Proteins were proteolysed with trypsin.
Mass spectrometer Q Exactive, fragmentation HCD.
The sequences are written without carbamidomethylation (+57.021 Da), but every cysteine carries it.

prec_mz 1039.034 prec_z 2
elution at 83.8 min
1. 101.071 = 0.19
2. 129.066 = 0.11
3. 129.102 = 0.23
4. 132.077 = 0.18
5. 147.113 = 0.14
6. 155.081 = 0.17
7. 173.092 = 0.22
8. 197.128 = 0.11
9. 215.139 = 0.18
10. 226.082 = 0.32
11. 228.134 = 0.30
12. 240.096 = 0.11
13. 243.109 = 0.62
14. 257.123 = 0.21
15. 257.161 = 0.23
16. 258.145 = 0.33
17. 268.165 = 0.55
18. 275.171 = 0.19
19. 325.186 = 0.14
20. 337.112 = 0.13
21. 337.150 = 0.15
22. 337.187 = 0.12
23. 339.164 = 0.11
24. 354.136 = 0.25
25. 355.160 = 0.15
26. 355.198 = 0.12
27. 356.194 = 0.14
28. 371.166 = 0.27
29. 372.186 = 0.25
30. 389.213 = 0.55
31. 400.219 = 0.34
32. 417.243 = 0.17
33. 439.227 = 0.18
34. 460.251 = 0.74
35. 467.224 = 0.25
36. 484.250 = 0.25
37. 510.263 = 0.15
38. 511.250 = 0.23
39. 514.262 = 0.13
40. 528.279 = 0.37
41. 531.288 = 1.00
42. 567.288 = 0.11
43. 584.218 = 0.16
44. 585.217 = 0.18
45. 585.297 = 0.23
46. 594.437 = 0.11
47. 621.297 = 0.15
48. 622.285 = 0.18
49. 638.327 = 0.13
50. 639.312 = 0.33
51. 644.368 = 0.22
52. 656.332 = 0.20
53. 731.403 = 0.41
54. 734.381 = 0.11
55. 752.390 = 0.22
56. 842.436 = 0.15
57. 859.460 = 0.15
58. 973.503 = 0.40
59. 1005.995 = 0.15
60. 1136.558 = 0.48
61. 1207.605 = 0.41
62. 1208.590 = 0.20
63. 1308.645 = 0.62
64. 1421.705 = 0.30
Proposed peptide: ATLNQQLTAYNQSLAANQK
How sure: 0.99
Chemical formula: C88H145N27O31 | Monoisotopic mass: 2076.0600 Da | Cleavages seen: 16 of 18 | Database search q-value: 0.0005 | Order not fixed by the main ion series: A1-T2, L3-N4
Assignments:
101.071,immonium Q
129.102,y1-H2O+
147.113,y1+
155.081,b2-H2O+
173.092,b2+
197.128,TL-H2O internal
215.139,TL internal
228.134,LN internal
243.109,NQ internal
257.123,QQ internal
257.161,y2-H2O+
258.145,y2-NH3+
268.165,b3-H2O+
275.171,y2+
356.194,LNQ internal
371.166,NQQ internal
372.186,y3-NH3+
389.213,y3+
400.219,b4+
460.251,y4+
484.250,LNQQ internal
510.263,b5-H2O+
511.250,b5-NH3+
514.262,y5-NH3+
528.279,b5+
531.288,y5+
638.327,b6-H2O+
639.312,b6-NH3+
644.368,y6+
656.332,b6+
731.403,y7+
752.390,b7-NH3+
842.436,y8-NH3+
859.460,y8+
973.503,y9+
1136.558,y10+
1207.605,y11+
1308.645,y12+